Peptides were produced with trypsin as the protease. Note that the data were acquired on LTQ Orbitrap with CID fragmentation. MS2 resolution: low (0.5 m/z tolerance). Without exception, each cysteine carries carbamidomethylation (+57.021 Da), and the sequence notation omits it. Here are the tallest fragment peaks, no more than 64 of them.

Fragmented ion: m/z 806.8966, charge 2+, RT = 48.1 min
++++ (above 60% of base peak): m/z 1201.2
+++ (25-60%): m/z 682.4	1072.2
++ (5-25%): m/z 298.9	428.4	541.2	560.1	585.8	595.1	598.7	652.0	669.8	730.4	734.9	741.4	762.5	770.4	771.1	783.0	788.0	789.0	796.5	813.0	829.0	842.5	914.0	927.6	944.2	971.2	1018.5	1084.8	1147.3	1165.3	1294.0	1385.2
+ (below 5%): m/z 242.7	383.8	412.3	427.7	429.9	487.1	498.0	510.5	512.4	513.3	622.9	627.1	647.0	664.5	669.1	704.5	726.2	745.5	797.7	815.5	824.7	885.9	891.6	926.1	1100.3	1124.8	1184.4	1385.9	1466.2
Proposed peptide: LNAIEQMM[Oxidation]AFETAK (confidence 0.80); alternatively LNAIEQM[Oxidation]MAFETAK (confidence 0.15)
The peaks do not settle the modification site.
What each peak is under the best match: 1201.2 (y10); 1072.2 (y9); 298.9 (b3); 944.2 (y8); 595.1 (y5); 1165.3 (b10); 1385.2 (y12); 1147.3 (b10-18); 783.0 (b7-17); 541.2 (b5); 652.0 (b6-17); 813.0 (y7); 669.1 (b6); 926.1 (y8-18)